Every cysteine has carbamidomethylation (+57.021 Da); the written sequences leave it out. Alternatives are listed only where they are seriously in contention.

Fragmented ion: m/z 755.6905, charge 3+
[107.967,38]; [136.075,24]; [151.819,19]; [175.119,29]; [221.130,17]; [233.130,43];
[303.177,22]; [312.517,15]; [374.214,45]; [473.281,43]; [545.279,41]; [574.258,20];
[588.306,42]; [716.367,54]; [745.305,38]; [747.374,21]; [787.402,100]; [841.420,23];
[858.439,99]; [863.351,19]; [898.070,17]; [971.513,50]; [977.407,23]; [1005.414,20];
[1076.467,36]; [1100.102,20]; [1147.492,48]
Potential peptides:
* ADRDEASPYAAM(ox)LAAQDVAQR - confident, 99%
Modified residues: oxidation on M12
Chemical formula: C93H149N29O35S
Calculated monoisotopic mass: 2264.0492 Da
Share of listed intensity explained: 72%
Bonds covered: 13 of 20
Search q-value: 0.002
Residues the ladder does not order: A1-S7, P8-Y9
Assigned peaks: 136.075 [imm. Y] | 175.119 [y_1] | 303.177 [y_2] | 374.214 [y_3] | 473.281 [y_4] | 574.258 [b_11++] | 588.306 [y_5] | 716.367 [y_6] | 745.305 [b_7] | 787.402 [y_7] | 841.420 [y_8-NH3] | 858.439 [y_8] | 971.513 [y_9] | 1005.414 [b_9] | 1076.467 [b_10] | 1147.492 [b_11]

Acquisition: Organisms in this study: Physcomitrium patens and Arabidopsis thaliana. Digest: trypsin. Measurements were performed with Q Exactive as the instrument.